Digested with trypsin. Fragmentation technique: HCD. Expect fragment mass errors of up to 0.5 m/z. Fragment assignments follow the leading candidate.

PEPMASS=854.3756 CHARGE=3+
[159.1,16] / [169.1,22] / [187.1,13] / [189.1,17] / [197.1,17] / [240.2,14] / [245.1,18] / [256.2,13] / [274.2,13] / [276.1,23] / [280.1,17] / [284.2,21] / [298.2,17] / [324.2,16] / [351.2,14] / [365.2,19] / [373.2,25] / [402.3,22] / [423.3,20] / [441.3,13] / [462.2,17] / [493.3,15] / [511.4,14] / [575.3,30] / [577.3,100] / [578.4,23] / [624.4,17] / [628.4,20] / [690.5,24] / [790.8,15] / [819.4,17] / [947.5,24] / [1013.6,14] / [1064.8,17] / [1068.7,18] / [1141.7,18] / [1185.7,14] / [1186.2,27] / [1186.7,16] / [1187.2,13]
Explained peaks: 365.2 y3; 577.3 y5; 690.5 y6; 1013.6 y8; 1141.7 y9; 274.2 b2; 575.3 b5; 819.4 b7; 947.5 b8; 256.2 b2-H2O; 578.4 y5 iso1
Proposed peptide: IC(cam)DADPFQMENVQC(cam)YLPDAFK [99%]
PTMs: carbamidomethylation on C2 and carbamidomethylation on C14
Formula: C112H165N27O36S3
Calculated monoisotopic mass: 2560.1073 Da
Precursor mass error: -0.9 ppm
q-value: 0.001
Neutral mass: 2560.105 Da